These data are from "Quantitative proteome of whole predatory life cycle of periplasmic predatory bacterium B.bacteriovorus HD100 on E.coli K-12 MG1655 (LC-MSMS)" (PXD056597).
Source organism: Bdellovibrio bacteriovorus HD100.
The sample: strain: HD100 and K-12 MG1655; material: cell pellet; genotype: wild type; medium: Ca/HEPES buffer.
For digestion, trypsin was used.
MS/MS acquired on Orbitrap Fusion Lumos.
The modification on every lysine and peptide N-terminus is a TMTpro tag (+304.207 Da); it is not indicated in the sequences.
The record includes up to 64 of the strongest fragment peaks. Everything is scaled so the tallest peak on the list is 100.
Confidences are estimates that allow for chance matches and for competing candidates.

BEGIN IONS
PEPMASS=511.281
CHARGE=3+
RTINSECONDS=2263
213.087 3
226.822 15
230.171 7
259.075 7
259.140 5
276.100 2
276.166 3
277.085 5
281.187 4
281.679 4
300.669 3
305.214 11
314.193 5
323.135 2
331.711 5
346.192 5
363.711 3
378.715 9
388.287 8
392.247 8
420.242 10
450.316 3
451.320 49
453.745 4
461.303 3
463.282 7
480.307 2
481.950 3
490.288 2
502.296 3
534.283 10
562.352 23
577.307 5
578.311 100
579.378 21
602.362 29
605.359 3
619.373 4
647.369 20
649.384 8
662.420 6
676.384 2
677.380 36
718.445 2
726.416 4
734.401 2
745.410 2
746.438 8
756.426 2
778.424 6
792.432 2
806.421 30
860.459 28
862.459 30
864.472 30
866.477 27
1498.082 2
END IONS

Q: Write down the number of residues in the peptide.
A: 8 residues.

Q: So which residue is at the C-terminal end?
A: K (lysine).

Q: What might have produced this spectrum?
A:
* SADVEM[Oxidation]QK (99%)

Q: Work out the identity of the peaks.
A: y1 at 451.320; y2 at 579.378; y3 at 726.416; y3^2 at 363.711; b1 at 392.247; b2 at 463.282; b3 at 578.311; b4 at 677.380; b5 at 806.421; y2-NH3 at 562.352; y2-NH3^2 at 281.679; y3-CH4SO at 662.420; y3-CH4SO^2 at 331.711; a4 at 649.384; a5 at 778.424; int EM[Oxidation]-H2O at 259.075; int M[Oxidation]Q at 276.100; int EM[Oxidation] at 277.085; whole tag at 305.214

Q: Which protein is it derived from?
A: ATP-dependent Clp protease ATP-binding subunit ClpX (clpX, Q6MH12), residues 105 to 112.

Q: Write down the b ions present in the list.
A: b1, b2, b3, b4 and b5.

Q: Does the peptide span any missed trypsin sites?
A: None present.